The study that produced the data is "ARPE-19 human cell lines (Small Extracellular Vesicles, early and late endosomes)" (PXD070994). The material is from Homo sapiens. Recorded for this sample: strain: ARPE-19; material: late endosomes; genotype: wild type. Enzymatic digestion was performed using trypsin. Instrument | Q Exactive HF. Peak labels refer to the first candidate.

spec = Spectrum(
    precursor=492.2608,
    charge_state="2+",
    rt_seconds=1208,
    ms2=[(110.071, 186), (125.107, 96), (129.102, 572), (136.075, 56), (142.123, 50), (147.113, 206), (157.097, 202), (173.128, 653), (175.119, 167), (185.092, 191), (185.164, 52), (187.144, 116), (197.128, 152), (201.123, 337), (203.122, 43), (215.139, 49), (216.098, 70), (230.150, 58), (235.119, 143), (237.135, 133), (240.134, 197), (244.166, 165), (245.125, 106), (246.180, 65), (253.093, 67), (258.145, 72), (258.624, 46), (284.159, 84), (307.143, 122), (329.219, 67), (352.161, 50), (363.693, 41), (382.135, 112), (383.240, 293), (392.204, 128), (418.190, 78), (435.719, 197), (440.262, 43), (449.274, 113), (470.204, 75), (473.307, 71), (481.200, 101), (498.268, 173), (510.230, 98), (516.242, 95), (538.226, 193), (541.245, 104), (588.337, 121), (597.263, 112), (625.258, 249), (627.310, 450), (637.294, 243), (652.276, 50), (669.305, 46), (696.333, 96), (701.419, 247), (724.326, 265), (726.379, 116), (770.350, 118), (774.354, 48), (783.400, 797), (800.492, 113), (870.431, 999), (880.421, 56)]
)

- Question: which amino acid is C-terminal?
  K, that is, lysine.

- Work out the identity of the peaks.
  - 147.113: y1
- 246.180: y2
- 383.240: y3
- 498.268: y4
- 627.310: y5
- 726.379: y6
- 363.693: y6²⁺
- 783.400: y7
- 392.204: y7²⁺
- 870.431: y8
- 435.719: y8²⁺
- 201.123: b2
- 258.145: b3
- 129.102: y1-H2O
- 240.134: b3-H2O
- 173.128: a2
- 230.150: a3
- 157.097: internal GV
- 237.135: internal HV
- 253.093: internal DH
- 352.161: internal DHV
- 382.135: internal EDH
- 110.071: immonium H

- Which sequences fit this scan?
  LSGVEDHVK [near certain, 99%]
Likely interfering peptide: SPVLDTKPK (2+), giving b2 185.092, y2 244.166, b3 284.159, y4 473.307, y5 588.337, y6 701.419, y7 800.492